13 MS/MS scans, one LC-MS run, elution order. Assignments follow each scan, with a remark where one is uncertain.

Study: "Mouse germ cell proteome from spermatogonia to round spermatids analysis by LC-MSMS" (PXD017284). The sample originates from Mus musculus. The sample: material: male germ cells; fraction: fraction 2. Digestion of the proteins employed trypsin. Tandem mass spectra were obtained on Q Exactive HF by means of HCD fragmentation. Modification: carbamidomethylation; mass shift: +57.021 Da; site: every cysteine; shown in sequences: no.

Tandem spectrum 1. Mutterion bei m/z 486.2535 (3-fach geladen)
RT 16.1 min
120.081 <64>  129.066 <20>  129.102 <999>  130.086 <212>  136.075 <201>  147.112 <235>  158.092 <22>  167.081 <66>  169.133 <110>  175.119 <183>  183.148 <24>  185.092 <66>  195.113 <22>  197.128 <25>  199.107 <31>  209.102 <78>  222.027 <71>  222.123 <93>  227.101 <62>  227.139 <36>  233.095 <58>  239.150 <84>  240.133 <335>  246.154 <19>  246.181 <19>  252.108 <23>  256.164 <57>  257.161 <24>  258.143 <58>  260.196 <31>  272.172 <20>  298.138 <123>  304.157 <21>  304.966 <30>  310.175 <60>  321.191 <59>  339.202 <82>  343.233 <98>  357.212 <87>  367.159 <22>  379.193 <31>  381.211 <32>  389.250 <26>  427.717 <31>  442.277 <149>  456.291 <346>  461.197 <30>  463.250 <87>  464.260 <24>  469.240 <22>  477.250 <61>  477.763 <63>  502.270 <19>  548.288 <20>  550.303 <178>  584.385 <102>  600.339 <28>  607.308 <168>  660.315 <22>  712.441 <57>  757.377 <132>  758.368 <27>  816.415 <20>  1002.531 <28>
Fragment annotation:
147.112 → y1
310.175 → y2
381.211 → y3
607.308 → y5
304.157 → y5 2+
257.161 → b2
129.102 → y1-H2O
130.086 → y1-NH3
239.150 → b2-H2O
240.133 → b2-NH3
120.081 → b2-H2O 2+
469.240 → b4-NH3
298.138 → int. PEA
136.075 → Y immonium
Sequence: KQQTLNHPEAYK
Posterior probability: 90%
Monoisotopic mass: 1455.7470 Da | Share of listed intensity explained: 46% | Bond coverage: 5 of 11

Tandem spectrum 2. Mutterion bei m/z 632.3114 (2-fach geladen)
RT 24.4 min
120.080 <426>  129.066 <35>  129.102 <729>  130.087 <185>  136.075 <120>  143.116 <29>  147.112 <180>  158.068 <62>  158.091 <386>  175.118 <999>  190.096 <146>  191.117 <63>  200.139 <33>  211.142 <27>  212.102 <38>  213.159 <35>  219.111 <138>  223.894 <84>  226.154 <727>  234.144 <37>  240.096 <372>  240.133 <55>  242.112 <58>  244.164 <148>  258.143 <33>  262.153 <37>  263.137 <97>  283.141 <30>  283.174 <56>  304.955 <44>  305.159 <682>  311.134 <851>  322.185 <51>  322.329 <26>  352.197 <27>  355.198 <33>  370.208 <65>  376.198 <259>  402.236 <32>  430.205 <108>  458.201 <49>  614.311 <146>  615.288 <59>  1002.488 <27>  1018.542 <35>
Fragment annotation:
175.118 → y1
262.153 → y2
200.139 → b2
615.288 → b6
1002.488 → b10
158.091 → y1-NH3
Sequence: KACGPTGRSSSR
Posterior probability: 50%

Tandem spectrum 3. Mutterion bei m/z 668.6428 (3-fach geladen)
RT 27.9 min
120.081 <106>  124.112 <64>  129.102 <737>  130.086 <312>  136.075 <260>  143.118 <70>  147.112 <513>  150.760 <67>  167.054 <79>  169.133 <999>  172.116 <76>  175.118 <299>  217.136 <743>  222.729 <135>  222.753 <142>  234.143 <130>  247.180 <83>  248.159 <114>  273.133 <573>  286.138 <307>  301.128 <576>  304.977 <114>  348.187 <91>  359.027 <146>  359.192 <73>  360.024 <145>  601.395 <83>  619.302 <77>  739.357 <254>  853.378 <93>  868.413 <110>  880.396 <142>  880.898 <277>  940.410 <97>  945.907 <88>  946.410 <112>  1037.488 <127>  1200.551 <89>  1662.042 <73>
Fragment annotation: -
Sequence: not identified

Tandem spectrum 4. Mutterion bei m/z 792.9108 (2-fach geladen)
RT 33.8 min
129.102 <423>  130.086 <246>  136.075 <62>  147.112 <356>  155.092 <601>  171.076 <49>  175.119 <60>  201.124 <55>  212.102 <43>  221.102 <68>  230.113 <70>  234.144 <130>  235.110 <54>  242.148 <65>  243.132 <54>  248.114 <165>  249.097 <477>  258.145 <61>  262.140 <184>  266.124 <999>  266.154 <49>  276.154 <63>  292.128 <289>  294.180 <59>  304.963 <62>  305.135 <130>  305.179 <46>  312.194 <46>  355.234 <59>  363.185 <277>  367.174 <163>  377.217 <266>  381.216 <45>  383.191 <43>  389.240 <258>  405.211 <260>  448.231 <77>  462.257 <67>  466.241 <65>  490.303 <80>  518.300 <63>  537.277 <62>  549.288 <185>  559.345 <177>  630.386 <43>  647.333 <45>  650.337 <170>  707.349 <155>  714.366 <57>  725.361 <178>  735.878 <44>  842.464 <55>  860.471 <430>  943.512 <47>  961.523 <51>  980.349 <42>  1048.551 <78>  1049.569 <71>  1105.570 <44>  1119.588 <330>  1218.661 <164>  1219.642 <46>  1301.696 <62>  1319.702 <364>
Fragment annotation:
147.112 → y1
262.140 → y2
363.185 → y3
462.257 → y4
549.288 → y5
650.337 → y6
860.471 → y8
961.523 → y9
1048.551 → y10
1119.588 → y11
1218.661 → y12
1319.702 → y13
266.124 → b2
367.174 → b3
466.241 → b4
537.277 → b5
725.361 → b7
129.102 → y1-H2O
130.086 → y1-NH3
842.464 → y8-H2O
943.512 → y9-H2O
1301.696 → y13-H2O
248.114 → b2-H2O
249.097 → b2-NH3
448.231 → b4-H2O
707.349 → b7-H2O
1105.570 → b11-H2O
201.124 → int. TV
212.102 → int. QT-H2O
230.113 → int. QT
258.145 → int. VAS
294.180 → int. TPL-H2O
312.194 → int. TPL
Sequence: HQTVASTPLTSVTDK
Posterior probability: 99%
Monoisotopic mass: 1583.8155 Da | Share of listed intensity explained: 65% | Bond coverage: 12 of 14 | Taxon: Mus musculus

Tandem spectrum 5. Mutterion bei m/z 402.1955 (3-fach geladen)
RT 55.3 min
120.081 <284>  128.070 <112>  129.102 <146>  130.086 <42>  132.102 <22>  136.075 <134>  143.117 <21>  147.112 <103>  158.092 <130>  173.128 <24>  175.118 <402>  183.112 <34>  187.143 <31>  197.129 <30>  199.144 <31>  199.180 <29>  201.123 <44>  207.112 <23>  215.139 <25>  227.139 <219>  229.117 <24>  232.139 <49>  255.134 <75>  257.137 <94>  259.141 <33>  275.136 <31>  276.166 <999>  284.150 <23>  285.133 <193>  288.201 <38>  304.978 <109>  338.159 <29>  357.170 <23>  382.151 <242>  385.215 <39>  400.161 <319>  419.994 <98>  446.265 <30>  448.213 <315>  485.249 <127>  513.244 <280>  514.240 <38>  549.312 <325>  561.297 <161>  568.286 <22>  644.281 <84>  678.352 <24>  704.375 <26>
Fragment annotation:
175.118 → y1
276.166 → y2
448.213 → y4
561.297 → y5
285.133 → b2
400.161 → b3
513.244 → b4
644.281 → b5
158.092 → y1-NH3
259.141 → y2-NH3
338.159 → y6-NH3 2+
382.151 → b3-H2O
257.137 → a2
485.249 → a4
201.123 → int. DL-CO
229.117 → int. DL
120.081 → F immonium
Sequence: HFDLMIGDTR
Posterior probability: 99%
Monoisotopic mass: 1203.5706 Da | Share of listed intensity explained: 66% | Bond coverage: 7 of 9 | Taxon: Mus musculus

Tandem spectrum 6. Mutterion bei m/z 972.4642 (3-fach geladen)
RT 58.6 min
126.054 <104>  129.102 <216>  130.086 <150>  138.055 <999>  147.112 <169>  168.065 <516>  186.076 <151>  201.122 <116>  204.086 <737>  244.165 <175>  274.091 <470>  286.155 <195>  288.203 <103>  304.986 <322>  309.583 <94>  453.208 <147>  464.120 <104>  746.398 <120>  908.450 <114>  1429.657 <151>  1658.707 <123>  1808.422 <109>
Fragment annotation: -
Sequence: unknown

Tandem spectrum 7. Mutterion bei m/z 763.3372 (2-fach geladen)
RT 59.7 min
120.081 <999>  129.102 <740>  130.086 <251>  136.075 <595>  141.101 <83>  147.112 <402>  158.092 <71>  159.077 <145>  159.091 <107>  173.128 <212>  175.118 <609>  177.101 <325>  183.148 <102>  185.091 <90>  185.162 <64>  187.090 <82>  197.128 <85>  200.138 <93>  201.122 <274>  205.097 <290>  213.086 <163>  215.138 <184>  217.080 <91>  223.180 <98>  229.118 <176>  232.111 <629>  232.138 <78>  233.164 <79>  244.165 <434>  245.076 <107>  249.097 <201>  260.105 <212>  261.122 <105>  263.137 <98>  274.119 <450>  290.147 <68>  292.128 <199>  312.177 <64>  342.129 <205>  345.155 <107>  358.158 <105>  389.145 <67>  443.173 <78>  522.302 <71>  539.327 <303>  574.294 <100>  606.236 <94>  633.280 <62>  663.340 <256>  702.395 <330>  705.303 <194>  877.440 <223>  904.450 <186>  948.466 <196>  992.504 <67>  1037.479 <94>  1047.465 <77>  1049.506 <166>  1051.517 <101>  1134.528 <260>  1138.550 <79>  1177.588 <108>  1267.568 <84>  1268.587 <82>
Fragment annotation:
175.118 → y1
574.294 → y5
877.440 → y8
1037.479 → y9
1134.528 → y10
245.076 → b2
158.092 → y1-NH3
217.080 → a2
120.081 → F immonium
Sequence: DEFPCGFVSPTNR
Posterior probability: 85%
Monoisotopic mass: 1524.6667 Da | Share of listed intensity explained: 20% | Bond coverage: 6 of 12 | Taxon: Mus musculus

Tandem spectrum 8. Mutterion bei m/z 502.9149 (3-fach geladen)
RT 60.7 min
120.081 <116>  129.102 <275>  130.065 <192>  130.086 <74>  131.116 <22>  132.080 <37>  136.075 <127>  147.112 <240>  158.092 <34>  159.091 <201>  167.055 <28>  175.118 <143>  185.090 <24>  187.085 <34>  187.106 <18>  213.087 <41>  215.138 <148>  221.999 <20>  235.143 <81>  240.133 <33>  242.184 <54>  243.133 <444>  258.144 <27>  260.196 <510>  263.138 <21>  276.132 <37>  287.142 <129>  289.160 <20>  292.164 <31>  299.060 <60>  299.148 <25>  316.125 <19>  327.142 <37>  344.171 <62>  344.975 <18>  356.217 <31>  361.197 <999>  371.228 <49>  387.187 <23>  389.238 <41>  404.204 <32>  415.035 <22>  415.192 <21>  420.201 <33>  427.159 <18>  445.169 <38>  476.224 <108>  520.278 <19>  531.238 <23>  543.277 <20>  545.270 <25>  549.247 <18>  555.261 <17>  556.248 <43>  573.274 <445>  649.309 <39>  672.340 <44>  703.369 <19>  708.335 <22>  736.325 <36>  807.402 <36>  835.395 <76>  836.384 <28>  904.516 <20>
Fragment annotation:
175.118 → y1
361.197 → y2
476.224 → y3
573.274 → y4
287.142 → y4 2+
672.340 → y5
263.138 → b2
520.278 → b4
835.395 → b6
158.092 → y1-NH3
344.171 → y2-NH3
555.261 → y4-H2O
556.248 → y4-NH3
235.143 → a2
807.402 → a6
185.090 → int. PD-CO
213.087 → int. PD
240.133 → int. KE-H2O
258.144 → int. KE
292.164 → int. YK
316.125 → int. EW
387.187 → int. KEE
427.159 → int. EEW-H2O
445.169 → int. EEW
136.075 → Y immonium
159.091 → W immonium
Sequence: VYKEEWVPDWR
Posterior probability: 99%
Monoisotopic mass: 1505.7303 Da | Share of listed intensity explained: 50% | Bond coverage: 7 of 10 | Taxon: Mus musculus

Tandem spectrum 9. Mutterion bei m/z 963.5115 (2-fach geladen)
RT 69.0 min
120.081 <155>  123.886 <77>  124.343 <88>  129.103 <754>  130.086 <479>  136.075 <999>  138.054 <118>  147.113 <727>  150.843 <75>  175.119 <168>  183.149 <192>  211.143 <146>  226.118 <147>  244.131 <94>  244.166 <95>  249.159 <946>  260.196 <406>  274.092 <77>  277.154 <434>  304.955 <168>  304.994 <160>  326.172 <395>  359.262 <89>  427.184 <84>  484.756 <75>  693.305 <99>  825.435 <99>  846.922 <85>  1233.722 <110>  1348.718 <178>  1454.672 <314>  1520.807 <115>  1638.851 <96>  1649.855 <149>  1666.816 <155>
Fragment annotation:
147.113 → y1
260.196 → y2
359.262 → y3
1233.722 → y10
1348.718 → y11
1520.807 → y13
1649.855 → y14
825.435 → y14 2+
277.154 → b2
693.305 → b6
1454.672 → b12
1666.816 → b14
129.103 → y1-H2O
130.086 → y1-NH3
249.159 → a2
136.075 → Y immonium
Sequence: YLETADYAIREEIVLK
Posterior probability: 90%
Monoisotopic mass: 1925.0146 Da | Share of listed intensity explained: 71% | Bond coverage: 8 of 15 | Taxon: Mus musculus

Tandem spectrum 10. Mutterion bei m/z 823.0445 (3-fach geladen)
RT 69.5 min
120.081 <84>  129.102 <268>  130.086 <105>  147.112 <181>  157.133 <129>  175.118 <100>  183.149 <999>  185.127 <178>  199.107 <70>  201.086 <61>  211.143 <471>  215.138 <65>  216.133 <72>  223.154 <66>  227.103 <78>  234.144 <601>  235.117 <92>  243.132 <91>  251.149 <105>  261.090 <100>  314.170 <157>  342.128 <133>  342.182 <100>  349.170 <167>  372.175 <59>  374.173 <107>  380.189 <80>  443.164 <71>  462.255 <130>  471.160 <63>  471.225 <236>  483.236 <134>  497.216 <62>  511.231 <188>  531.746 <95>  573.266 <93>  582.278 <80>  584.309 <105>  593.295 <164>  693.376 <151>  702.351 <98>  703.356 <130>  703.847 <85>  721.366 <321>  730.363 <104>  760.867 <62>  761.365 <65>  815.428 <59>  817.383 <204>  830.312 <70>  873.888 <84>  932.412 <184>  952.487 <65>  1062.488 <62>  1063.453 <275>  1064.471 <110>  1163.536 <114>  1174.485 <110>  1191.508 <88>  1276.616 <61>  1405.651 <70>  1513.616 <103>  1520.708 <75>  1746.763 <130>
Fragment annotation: -
Sequence: no reliable match

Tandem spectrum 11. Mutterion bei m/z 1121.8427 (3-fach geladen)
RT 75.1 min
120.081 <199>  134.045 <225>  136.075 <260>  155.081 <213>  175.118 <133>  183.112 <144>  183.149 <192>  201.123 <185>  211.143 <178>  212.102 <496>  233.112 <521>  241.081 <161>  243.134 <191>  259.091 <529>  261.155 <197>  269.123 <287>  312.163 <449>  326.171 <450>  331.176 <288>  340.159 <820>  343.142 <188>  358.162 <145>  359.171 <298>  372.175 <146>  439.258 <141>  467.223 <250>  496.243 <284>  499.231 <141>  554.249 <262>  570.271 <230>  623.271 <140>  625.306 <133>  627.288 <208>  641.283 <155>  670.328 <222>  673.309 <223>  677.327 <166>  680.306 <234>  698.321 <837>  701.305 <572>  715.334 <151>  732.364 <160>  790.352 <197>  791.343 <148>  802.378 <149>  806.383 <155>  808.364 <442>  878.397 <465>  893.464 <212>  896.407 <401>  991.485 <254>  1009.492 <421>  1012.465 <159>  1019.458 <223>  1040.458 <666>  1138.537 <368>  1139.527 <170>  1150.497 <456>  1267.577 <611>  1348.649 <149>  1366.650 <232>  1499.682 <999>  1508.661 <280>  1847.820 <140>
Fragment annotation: -
Sequence: none found

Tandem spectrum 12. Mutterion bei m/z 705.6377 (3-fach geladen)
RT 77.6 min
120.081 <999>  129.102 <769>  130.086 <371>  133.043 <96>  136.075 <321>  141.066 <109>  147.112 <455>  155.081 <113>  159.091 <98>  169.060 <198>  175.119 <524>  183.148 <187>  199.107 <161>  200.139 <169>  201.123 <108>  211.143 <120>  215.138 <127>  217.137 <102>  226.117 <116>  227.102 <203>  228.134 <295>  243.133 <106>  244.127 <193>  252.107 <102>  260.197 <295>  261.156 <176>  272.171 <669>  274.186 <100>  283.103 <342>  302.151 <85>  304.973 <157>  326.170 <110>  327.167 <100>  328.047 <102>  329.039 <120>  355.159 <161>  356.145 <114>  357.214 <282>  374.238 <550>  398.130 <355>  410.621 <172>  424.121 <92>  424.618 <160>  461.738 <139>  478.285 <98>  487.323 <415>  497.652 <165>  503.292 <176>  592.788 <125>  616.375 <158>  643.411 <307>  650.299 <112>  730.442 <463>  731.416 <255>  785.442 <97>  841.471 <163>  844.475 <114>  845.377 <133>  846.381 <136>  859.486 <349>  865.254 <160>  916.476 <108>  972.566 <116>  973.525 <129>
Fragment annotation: -
Sequence: none found

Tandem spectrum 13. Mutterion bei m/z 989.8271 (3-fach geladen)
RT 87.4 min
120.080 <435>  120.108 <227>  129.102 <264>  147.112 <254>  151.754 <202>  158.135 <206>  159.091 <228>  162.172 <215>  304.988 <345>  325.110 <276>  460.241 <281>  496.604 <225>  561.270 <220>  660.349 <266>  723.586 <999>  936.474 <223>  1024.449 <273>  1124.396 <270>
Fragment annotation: -
Sequence: unknown